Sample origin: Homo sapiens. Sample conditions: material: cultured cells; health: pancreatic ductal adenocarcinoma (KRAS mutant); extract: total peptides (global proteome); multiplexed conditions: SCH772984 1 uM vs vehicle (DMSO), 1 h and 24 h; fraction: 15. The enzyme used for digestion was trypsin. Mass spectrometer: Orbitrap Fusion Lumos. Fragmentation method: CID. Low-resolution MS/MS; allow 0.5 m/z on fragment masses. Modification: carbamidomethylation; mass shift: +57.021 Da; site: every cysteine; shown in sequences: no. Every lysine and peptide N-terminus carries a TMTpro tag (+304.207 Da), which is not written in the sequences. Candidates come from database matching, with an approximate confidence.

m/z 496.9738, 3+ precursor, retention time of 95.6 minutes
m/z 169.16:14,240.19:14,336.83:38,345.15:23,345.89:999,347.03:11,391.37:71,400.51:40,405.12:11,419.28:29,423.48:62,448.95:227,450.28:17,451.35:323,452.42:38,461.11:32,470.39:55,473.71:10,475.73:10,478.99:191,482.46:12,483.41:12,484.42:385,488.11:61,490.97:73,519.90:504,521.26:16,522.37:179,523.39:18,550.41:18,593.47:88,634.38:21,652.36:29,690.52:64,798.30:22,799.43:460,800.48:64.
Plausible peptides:
- LFSFPAAK (0.99)
Modifications: only the fixed ones
Mass error: -0.1 ppm
Backbone bonds with an ion: 5 of 7
Protein: Inverted formin-2 (INF2, Q27J81)
Residues the ladder does not order: L1-S3
Annotation: 451.35 y1, 522.37 y2, 593.47 y3, 690.52 y4, 345.89 y4++, 419.28 y5++, 652.36 b3, 799.43 b4, 400.51 b4++, 448.95 b5++, 484.42 b6++, 519.90 b7++, 634.38 b3-H2O, 391.37 b4-H2O++, 452.42 y1 13C, 523.39 y2 13C, 800.48 b4 13C